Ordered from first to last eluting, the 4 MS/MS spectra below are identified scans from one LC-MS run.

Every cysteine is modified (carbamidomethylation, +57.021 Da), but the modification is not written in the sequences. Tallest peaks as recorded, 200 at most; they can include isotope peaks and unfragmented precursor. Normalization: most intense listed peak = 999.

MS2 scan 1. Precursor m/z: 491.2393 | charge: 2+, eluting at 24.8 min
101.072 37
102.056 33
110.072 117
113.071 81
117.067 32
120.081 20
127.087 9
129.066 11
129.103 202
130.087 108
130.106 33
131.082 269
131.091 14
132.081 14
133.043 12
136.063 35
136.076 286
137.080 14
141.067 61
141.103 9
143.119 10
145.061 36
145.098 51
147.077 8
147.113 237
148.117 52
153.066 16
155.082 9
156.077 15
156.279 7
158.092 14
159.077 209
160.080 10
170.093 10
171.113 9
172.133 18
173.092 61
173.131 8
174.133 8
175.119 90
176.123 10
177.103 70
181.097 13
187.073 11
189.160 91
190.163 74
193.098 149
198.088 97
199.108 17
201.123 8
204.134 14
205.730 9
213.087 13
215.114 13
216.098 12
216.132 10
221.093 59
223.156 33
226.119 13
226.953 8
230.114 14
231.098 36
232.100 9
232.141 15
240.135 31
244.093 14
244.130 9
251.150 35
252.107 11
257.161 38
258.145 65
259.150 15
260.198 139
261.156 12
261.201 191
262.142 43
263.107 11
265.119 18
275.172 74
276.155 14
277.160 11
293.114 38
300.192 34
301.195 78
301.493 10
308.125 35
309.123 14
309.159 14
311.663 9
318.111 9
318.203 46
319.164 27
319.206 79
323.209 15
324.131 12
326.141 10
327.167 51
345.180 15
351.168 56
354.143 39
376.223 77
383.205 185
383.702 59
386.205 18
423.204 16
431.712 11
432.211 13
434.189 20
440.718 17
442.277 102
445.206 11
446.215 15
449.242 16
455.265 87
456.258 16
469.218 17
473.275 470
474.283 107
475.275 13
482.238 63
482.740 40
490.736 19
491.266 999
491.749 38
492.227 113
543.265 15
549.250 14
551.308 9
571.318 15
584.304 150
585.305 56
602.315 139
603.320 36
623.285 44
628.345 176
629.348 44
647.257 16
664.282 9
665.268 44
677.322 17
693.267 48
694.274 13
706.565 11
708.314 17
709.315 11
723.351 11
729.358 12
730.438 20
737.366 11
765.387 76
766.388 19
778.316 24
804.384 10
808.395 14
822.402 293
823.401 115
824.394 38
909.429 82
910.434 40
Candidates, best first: {"TDHGEPIGR": "high, 90%"}
Error: -3.6 ppm; Cleavages seen: 7 of 8; Observed mass: 980.464 Da; Order not shown by the fragments: P6-I7
Labelled peaks:
102.056 → Imm-E
110.072 → Imm-H
158.092 → y1-NH3
175.119 → y1
176.123 → y1 isotope
215.114 → y2-NH3
232.141 → y2
326.141 → a3
354.143 → b3
383.205 → y7++
431.712 → y8-H2O++
432.211 → y8-NH3++
440.718 → y8++
442.277 → y4
482.238 → p-H2O++
482.740 → p-H2O++ isotope
571.318 → y5
628.345 → y6
629.348 → y6 isotope
765.387 → y7
766.388 → y7 isotope

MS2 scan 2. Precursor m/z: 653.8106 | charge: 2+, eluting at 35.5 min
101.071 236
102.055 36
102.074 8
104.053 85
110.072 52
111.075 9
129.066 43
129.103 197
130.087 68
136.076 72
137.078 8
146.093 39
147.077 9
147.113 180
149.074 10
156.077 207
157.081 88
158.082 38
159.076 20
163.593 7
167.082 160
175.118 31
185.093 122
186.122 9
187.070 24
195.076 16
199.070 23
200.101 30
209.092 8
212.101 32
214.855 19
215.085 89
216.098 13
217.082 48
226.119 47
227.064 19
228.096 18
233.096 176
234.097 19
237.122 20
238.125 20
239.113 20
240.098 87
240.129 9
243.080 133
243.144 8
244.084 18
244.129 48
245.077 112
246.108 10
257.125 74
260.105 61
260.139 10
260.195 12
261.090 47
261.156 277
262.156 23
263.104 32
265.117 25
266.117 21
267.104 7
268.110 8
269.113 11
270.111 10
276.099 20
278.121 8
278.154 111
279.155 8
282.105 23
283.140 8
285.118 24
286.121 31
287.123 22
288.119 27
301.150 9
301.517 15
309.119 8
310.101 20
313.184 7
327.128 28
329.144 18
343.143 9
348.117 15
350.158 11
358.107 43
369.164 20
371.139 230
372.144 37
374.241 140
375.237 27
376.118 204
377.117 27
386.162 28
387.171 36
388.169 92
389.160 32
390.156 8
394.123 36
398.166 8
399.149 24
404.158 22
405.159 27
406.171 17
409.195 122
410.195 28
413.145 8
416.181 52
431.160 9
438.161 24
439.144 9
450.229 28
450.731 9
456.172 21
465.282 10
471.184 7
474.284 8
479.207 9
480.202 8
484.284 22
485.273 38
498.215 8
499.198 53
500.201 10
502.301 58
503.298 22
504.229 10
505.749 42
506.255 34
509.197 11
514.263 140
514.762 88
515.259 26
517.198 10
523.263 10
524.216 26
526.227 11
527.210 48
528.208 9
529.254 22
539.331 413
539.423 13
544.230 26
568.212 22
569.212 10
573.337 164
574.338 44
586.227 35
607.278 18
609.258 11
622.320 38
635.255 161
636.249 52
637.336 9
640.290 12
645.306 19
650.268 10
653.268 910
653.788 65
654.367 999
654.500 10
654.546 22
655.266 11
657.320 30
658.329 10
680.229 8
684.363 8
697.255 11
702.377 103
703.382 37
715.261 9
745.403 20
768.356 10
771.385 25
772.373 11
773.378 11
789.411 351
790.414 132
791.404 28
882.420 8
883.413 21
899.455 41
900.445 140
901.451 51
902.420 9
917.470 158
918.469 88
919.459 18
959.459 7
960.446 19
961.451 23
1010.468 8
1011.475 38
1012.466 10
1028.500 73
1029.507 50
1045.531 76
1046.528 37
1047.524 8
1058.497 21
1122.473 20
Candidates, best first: {"EMQQSEAQINK picked at isotope +1": "very high, 99%"}
Cleavages seen: 9 of 10; Observed mass: 1305.607 Da (M+1 peak); Order not shown by the fragments: E1-M2
Labelled peaks:
101.071 → Imm-Q
102.055 → a1
102.074 → Imm-Q isotope
104.053 → Imm-M
129.103 → y1-H2O
130.087 → y1-NH3
147.113 → y1
199.070 → int SE-H2O
200.101 → int AQ
216.098 → int QS
217.082 → int SE
233.096 → a2
234.097 → a2 isotope
243.080 → b2-H2O
243.144 → y2-H2O
244.084 → b2-H2O isotope
244.129 → y2-NH3
257.125 → int QQ
260.105 → int MQ
261.090 → b2
261.156 → y2
270.111 → int SEA-H2O
288.119 → int SEA
329.144 → int EAQ
371.139 → b3-H2O
372.144 → b3-H2O isotope
374.241 → y3
416.181 → int QSEA
450.229 → y8-H2O++
450.731 → y8-H2O++ isotope
485.273 → y4-NH3
499.198 → b4-H2O
500.201 → b4-H2O isotope
502.301 → y4
514.263 → y9-H2O++
514.762 → y9-H2O++ isotope
515.259 → y9-H2O++ 2nd isotope
523.263 → y9++
573.337 → y5
574.338 → y5 isotope
586.227 → b5-H2O
684.363 → y6-H2O
702.377 → y6
703.382 → y6 isotope
789.411 → y7
790.414 → y7 isotope
899.455 → y8-H2O
900.445 → y8-NH3
901.451 → y8-NH3 isotope
917.470 → y8
918.469 → y8 isotope
1028.500 → y9-NH3
1029.507 → y9-NH3 isotope
1045.531 → y9
1046.528 → y9 isotope
1047.524 → y9 2nd isotope

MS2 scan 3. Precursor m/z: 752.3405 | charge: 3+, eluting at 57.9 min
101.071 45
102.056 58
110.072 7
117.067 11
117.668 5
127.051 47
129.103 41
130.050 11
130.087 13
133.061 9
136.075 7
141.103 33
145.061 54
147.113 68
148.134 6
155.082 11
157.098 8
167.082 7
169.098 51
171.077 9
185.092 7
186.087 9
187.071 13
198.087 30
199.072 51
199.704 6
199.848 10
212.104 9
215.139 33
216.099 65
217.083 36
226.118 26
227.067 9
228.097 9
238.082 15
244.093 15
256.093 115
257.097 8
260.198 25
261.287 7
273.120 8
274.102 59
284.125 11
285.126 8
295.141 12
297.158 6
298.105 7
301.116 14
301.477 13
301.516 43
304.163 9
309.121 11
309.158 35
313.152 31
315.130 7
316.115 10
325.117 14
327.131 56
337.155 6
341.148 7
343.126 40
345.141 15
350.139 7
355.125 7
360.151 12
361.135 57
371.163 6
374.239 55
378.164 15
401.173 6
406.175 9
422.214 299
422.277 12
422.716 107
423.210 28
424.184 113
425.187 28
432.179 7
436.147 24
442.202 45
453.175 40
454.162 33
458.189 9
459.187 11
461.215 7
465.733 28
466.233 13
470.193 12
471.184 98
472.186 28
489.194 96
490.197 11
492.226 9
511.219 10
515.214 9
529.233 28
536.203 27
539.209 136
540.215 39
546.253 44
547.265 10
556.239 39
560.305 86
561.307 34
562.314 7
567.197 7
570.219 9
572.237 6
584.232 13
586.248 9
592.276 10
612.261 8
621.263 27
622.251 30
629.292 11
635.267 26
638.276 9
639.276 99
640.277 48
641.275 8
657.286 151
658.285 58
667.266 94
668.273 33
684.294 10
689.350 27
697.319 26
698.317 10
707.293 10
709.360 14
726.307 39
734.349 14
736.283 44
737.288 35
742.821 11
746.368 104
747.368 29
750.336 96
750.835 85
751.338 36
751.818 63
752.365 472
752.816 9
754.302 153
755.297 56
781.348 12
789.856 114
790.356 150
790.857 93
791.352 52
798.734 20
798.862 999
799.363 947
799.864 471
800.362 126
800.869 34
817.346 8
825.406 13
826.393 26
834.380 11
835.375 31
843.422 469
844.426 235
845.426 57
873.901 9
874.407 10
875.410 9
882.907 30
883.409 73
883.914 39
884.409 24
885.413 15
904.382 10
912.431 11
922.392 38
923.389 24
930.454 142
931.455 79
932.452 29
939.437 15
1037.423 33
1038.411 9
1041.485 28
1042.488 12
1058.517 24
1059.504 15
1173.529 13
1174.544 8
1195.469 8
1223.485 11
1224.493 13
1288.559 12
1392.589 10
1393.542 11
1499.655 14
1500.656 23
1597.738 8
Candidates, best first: {"GSESQPAPPNDDQSPGEGENLK picked at isotope +2": "very high, 99%"}
Cleavages seen: 18 of 21; Observed mass: 2254.000 Da (M+2 peak); Order not shown by the fragments: G1-S2, P9-N10, G18-E19
Labelled peaks:
101.071 → Imm-Q
102.056 → Imm-E
117.067 → a2
127.051 → b2-H2O
129.103 → y1-H2O
130.087 → y1-NH3
141.103 → int PA-CO
145.061 → b2
147.113 → y1
155.082 → int PG
157.098 → int SP-CO
167.082 → int SP-H2O
169.098 → int PA
185.092 → int SP
187.071 → int GE
198.087 → int SQ-H2O
199.072 → int SE-H2O
212.104 → int PN
216.099 → int SQ
217.083 → int SE
226.118 → int QP
244.093 → int DQ
256.093 → b3-H2O
257.097 → b3-H2O isotope
260.198 → y2
274.102 → b3
284.125 → int PGE
295.141 → int SQP-H2O
297.158 → int QPA
298.105 → int EGE-H2O
301.116 → int GEN
309.158 → int PPN
313.152 → int SQP
316.115 → int EGE
327.131 → int PND
341.148 → int PGEG
343.126 → b4-H2O
345.141 → int ESQ
361.135 → b4
374.239 → y3
422.214 → y8++
422.716 → y8++ isotope
424.184 → int PPND
425.187 → int PPND isotope
465.733 → y9++
466.233 → y9++ isotope
471.184 → b5-H2O
472.186 → b5-H2O isotope
489.194 → b5
490.197 → b5 isotope
539.209 → int PPNDD
540.215 → int PPNDD isotope
560.305 → y5
561.307 → y5 isotope
562.314 → y5 2nd isotope
570.219 → int PNDDQ
584.232 → int PGEGEN
586.248 → b6
592.276 → int PAPPND
629.292 → a7
639.276 → b7-H2O
640.277 → b7-H2O isotope
641.275 → b7-H2O 2nd isotope
657.286 → b7
658.285 → b7 isotope
667.266 → int PPNDDQ
668.273 → int PPNDDQ isotope
689.350 → y6
746.368 → y7
747.368 → y7 isotope
750.336 → y14++
750.835 → y14++ isotope
751.338 → y14++ 2nd isotope
789.856 → y15-H2O++
790.356 → y15-NH3++
790.857 → y15-NH3++ isotope
791.352 → y15-NH3++ 2nd isotope
798.862 → y15++
799.363 → y15++ isotope
799.864 → y15++ 2nd isotope
800.362 → y15++ 3rd isotope
825.406 → y8-H2O
826.393 → y8-NH3
834.380 → y16++
843.422 → y8
844.426 → y8 isotope
845.426 → y8 2nd isotope
873.901 → y17-H2O++
874.407 → y17-H2O++ isotope
882.907 → y17++
883.409 → y17++ isotope
883.914 → y17++ 2nd isotope
884.409 → y17++ 3rd isotope
930.454 → y9
931.455 → y9 isotope
932.452 → y9 2nd isotope
1041.485 → y10-NH3
1042.488 → y10-NH3 isotope
1058.517 → y10
1173.529 → y11
1288.559 → y12
1393.542 → b14-NH3
1499.655 → y14
1500.656 → y14 isotope

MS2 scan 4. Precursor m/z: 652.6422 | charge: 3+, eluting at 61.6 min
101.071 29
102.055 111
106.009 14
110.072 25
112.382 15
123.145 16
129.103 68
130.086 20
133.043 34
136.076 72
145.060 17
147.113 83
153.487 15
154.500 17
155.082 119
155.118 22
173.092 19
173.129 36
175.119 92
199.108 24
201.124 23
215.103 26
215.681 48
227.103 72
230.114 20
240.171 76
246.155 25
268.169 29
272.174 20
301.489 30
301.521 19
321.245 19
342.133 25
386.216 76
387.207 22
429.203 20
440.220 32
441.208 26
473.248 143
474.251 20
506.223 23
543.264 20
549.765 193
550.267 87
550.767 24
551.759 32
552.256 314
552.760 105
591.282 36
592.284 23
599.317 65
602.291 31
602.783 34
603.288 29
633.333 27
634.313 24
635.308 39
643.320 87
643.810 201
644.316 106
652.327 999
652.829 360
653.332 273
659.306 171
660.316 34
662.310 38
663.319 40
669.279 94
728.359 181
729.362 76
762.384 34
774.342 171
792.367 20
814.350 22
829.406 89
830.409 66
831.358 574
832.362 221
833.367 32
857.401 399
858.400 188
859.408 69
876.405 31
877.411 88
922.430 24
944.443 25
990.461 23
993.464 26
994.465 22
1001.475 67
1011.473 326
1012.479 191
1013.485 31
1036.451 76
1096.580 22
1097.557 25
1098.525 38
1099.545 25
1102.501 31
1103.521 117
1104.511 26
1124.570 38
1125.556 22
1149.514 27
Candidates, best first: {"RLEEAEEPGLGDGESPNR picked at isotope +1": "very high, 99%"}
Cleavages seen: 12 of 17; Observed mass: 1954.905 Da (M+1 peak); Order not shown by the fragments: R1-A5, P16-N17
Labelled peaks:
102.055 → Imm-E
155.082 → int PG
175.119 → y1
199.108 → int EP-CO
227.103 → int EP
268.169 → int PGL
386.216 → y3
429.203 → b7++
473.248 → y4
474.251 → y4 isotope
549.765 → y11++
550.267 → y11++ isotope
550.767 → y11++ 2nd isotope
599.317 → b5
602.291 → y5
659.306 → y6
728.359 → b6
729.362 → b6 isotope
774.342 → y7
814.350 → y8-NH3
829.406 → a7
830.409 → a7 isotope
831.358 → y8
832.362 → y8 isotope
833.367 → y8 2nd isotope
857.401 → b7
858.400 → b7 isotope
859.408 → b7 2nd isotope
944.443 → y9
993.464 → b9-H2O
994.465 → b9-H2O isotope
1001.475 → y10
1011.473 → b9
1012.479 → b9 isotope
1013.485 → b9 2nd isotope
1098.525 → y11
1124.570 → b10

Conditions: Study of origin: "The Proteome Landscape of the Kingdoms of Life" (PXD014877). The sample: organism: Gallus gallus; fraction: high-pH fraction 7. Enzyme used for proteolysis: trypsin. Instrument: Q Exactive, HCD.